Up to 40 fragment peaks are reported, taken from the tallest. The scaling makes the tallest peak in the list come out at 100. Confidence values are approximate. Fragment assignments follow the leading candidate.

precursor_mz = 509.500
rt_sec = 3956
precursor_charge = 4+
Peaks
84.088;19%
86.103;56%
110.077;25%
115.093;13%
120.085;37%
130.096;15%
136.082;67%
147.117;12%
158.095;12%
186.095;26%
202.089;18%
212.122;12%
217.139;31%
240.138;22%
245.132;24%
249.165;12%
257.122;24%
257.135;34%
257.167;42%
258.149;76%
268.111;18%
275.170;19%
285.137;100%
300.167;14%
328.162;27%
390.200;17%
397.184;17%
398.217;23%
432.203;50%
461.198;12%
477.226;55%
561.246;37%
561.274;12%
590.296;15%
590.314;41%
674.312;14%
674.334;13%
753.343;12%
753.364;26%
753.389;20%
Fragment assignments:
* 285.137 = b2
* 432.203 = b3
* 561.246 = b4
* 120.085 = a1
* 257.135 = a2
* 398.217 = y3
* 390.200 = FEI internal
* 674.334 = b5
* 147.117 = y1
* 561.274 = y4
Leading candidate: FHFEIISNATNEAYHNK (confidence 90%)
Monoisotopic mass: 2033.9595 Da | Matched intensity: 30% | Bonds covered: 7 of 16 | Precursor neutral mass: 2033.971 Da

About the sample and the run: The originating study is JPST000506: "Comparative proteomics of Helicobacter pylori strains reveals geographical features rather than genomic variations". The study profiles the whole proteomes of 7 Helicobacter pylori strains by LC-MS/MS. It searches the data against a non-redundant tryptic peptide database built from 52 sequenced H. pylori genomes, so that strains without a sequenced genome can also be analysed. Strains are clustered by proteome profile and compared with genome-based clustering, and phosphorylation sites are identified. Sample conditions: organism: Helicobacter pylori. The digestion used trypsin.